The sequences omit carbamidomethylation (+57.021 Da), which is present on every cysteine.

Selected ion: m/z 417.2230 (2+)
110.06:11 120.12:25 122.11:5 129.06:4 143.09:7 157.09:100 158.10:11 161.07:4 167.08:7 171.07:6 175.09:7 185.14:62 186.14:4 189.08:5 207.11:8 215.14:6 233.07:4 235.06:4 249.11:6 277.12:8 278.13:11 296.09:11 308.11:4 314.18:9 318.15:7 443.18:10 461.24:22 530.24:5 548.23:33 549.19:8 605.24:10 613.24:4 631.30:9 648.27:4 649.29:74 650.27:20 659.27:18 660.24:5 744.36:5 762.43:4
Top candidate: ALTSFER[+10.0083], confident, 99%
Molecular formula: C30[13C]6H58N6[15N]4O12; Error: -0.5 ppm; Matched intensity: 70%; Backbone bonds with an ion: 5 of 6; From protein: Trifunctional enzyme subunit alpha, mitochondrial (HADHA, P40939); Protein positions: 416-422; Protein's organism: Homo sapiens; Neutral mass: 832.431 Da; Residues whose order the peaks leave open: E6-R7
Ions assigned:
mz,ion
314.18,y2
461.24,y3
548.23,y4
649.29,y5
762.43,y6
296.09,y2-18
443.18,y3-18
530.24,y4-18
744.36,y6-18
157.09,a2
185.14,y1 or b2
631.30,b6-18 or y5-18
120.12,imm F
549.19,y4 M+1
650.27,y5 M+1

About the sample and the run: The sample was taken from Homo sapiens. Recorded on Orbitrap Fusion. Expect fragment mass errors of up to 0.5 m/z.